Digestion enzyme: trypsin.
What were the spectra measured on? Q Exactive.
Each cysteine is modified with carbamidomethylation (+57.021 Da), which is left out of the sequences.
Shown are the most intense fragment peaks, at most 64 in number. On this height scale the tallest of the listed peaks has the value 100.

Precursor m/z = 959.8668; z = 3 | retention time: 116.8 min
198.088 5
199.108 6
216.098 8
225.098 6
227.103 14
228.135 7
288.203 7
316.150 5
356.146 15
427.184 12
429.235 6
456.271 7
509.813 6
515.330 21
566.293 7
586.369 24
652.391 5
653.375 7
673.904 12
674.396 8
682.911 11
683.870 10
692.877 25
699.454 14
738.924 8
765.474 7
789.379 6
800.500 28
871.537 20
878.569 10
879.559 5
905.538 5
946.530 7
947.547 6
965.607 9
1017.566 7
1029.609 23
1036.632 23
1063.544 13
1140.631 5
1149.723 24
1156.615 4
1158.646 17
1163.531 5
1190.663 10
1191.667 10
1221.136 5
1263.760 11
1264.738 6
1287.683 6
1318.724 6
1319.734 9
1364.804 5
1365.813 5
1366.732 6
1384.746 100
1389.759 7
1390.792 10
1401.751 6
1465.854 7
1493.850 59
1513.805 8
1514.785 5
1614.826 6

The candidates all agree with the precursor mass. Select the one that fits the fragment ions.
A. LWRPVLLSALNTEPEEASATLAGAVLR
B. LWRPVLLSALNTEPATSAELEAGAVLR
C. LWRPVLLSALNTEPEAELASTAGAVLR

Answer: A

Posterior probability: 0.99
Peaks accounted for:
| m/z | ion |
|---|---|
| 288.203 | y2 |
| 515.330 | y5 |
| 586.369 | y6 |
| 699.454 | y7 |
| 800.500 | y8 |
| 871.537 | y9 |
| 1029.609 | y11 |
| 1158.646 | y12 |
| 1287.683 | y13 |
| 1384.746 | y14 |
| 692.877 | y14^2 |
| 1513.805 | y15 |
| 1614.826 | y16 |
| 456.271 | b3 |
| 652.391 | b5 |
| 765.474 | b6 |
| 878.569 | b7 |
| 965.607 | b8 |
| 1036.632 | b9 |
| 1149.723 | b10 |
| 1263.760 | b11 |
| 1364.804 | b12 |
| 682.911 | b12^2 |
| 1493.850 | b13 |
| 1140.631 | y12-H2O |
| 1366.732 | y14-H2O |
| 683.870 | y14-H2O^2 |
| 509.813 | b9-H2O^2 |
| 673.904 | b12-H2O^2 |
| 674.396 | b12-NH3^2 |
| 738.924 | b13-NH3^2 |
| 1465.854 | a13 |
| 198.088 | int(NT-H2O) |
| 199.108 | int(EP-CO) |
| 216.098 | int(NT) |
| 227.103 | int(EP) |
| 228.135 | int(LN) |
| 356.146 | int(EPE) |
| 427.184 | int(PEEA) |
| 1365.813 | b12+i |